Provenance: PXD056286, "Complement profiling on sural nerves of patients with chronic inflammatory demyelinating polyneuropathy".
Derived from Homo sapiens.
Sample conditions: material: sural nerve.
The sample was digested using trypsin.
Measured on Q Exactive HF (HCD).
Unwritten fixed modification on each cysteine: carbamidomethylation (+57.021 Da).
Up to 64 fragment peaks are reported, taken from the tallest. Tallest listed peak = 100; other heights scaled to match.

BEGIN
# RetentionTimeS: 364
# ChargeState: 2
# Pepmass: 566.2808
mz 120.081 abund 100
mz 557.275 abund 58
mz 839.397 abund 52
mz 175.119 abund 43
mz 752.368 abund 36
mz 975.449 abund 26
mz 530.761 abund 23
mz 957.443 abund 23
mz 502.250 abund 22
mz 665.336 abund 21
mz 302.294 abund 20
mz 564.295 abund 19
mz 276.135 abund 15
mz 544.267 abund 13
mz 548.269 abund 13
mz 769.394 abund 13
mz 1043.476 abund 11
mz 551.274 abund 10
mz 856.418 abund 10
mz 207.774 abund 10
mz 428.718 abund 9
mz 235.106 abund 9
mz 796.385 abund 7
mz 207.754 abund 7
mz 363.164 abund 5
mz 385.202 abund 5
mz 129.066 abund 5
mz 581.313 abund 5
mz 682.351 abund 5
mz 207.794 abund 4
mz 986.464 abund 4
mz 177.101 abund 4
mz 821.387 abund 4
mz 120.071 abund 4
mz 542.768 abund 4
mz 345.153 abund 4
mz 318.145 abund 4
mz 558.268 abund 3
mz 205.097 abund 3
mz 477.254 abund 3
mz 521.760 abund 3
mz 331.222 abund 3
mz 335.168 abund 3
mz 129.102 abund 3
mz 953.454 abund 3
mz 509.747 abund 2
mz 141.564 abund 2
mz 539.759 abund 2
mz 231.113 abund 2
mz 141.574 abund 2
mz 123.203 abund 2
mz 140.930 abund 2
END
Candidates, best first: {"AGFSSTSYRR": "99%"}
Modified residues: none
Calculated mass: 1130.5469 Da
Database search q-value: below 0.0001
Source protein: Peripherin (PRPH, P41219)
Residues: 10-19
Measured neutral mass: 1130.547 Da
Order not fixed by the main ion series: S7-Y8
Ion assignments:
immonium F	120.081
parent-H2O²⁺	557.275
y_7-NH3	839.397
y_1	175.119
y_6-NH3	752.368
y_9²⁺	530.761
b_9	957.443
y_8²⁺	502.250
y_5-NH3	665.336
y_4-NH3	564.295
b_3	276.135
y_6	769.394
y_9-NH3	1043.476
y_7	856.418
y_7²⁺	428.718
FS internal	235.106
b_4	363.164
y_6²⁺	385.202
b_2	129.066
y_4	581.313
y_5	682.351
y_8-NH3	986.464
GF-CO internal	177.101
b_4-H2O	345.153
GF internal	205.097
y_3-NH3	477.254
y_9-H2O²⁺	521.760
y_2	331.222
a_4	335.168